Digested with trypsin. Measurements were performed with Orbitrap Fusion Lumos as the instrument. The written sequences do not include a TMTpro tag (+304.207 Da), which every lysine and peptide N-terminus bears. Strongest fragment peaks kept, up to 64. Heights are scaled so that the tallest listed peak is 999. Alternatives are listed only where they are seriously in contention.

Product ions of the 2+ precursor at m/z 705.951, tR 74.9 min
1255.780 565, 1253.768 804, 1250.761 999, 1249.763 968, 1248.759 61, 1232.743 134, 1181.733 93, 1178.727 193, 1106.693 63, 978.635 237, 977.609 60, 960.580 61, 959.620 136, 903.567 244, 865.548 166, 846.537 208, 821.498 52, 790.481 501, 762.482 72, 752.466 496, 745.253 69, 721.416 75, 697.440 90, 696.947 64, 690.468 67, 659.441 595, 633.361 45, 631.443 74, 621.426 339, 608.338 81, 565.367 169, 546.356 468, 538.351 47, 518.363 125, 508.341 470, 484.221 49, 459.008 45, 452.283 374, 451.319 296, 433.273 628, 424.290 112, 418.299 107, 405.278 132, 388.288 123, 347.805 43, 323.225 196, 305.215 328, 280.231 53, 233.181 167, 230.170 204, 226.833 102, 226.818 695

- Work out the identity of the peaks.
  451.319 → y1 +K
508.341 → y2 +G
621.426 → y3 +L
752.466 → y4 +M
865.548 → y5 +I
978.635 → y6 +L
433.273 → b1 +Q
546.356 → b2 +L
659.441 → b3 +I
790.481 → b4 +M
903.567 → b5 +L
960.580 → b6 +G
405.278 → a1
518.363 → a2
631.443 → a3
762.482 → a4
696.947 → precursor-H2O 2+
697.440 → precursor-NH3 2+
305.215 → intact tag

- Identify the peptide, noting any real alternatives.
  * QLIMLGK, 0.99

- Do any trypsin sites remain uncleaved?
  There are none.